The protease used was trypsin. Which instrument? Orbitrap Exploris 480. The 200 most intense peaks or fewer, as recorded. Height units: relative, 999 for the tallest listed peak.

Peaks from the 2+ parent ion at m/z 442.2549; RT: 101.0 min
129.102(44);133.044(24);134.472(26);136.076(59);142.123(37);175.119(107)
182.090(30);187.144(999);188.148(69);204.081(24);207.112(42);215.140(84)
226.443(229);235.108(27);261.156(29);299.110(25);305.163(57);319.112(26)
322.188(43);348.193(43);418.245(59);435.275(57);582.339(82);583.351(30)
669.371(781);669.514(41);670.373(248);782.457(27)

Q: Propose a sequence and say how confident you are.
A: {"TISFLFR": "99%"}

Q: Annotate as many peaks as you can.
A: 175.12 is y1 | 187.14 is a2 | 188.15 is a2 iso1 | 207.11 is internal SF-CO | 215.14 is b2 | 235.11 is internal SF | 305.16 is y2-NH3 | 322.19 is y2 | 348.19 is internal ISF | 418.25 is y3-NH3 | 435.28 is y3 | 582.34 is y4 | 669.37 is y5 | 670.37 is y5 iso1 | 782.46 is y6

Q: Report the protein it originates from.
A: Collagen alpha-1(XIV) chain (COL14A1, Q05707), residues 1287 to 1293.

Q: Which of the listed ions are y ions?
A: y1, y2, y3, y4, y5 and y6.

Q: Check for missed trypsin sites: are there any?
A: None present.

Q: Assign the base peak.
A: m/z 187.144 is labelled a2, which refers to the first 2 residues (TI), charge 1+, minus CO.